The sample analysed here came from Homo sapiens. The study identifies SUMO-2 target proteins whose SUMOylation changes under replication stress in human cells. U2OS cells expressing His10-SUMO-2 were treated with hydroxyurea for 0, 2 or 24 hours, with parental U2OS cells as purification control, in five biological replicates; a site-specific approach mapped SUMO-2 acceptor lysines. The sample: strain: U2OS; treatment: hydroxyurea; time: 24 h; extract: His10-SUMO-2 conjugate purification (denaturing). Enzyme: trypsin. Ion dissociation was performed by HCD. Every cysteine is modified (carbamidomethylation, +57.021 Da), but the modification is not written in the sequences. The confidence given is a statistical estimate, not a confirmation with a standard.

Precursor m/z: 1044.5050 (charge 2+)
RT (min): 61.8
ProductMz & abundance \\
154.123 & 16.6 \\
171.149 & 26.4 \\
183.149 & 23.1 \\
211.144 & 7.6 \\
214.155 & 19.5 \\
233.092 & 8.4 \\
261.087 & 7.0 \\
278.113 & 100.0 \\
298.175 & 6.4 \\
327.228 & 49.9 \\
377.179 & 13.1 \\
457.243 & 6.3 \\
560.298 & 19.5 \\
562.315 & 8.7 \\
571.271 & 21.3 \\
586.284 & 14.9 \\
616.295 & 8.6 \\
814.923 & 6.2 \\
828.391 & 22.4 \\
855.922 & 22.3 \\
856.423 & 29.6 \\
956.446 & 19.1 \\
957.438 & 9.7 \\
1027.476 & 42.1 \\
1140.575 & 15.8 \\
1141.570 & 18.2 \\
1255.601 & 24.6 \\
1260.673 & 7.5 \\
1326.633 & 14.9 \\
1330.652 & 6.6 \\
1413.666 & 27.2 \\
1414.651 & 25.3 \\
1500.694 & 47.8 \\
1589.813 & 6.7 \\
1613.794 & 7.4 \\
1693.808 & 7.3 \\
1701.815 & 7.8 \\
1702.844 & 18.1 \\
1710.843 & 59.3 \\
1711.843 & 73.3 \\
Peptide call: YNVPISSADIAQNQEFYK selected as M+1 (90%)
Monoisotopic mass: 2086.0007 Da
Source protein: Forkhead box protein P1 (FOXP1, Q9H334)
Protein positions: 443-460
Precursor neutral mass: 2086.995 Da (M+1 peak)
Residues the ladder does not order: Y1-N2, N13-Q14, F16-K18
Explained peaks:
- 183.149: internal PI-CO
- 211.144: internal PI
- 261.087: b2-NH3
- 278.113: b2
- 298.175: internal PIS
- 377.179: b3
- 457.243: y3
- 571.271: internal PISSAD
- 586.284: y4
- 828.391: y6
- 855.922: y15++
- 856.423: y15++ isotope
- 956.446: y7
- 1027.476: y8
- 1140.575: y9
- 1141.570: y9 isotope
- 1255.601: y10
- 1326.633: y11
- 1413.666: y12
- 1500.694: y13
- 1613.794: y14
- 1693.808: y15-NH3
- 1710.843: y15
- 1711.843: y15 isotope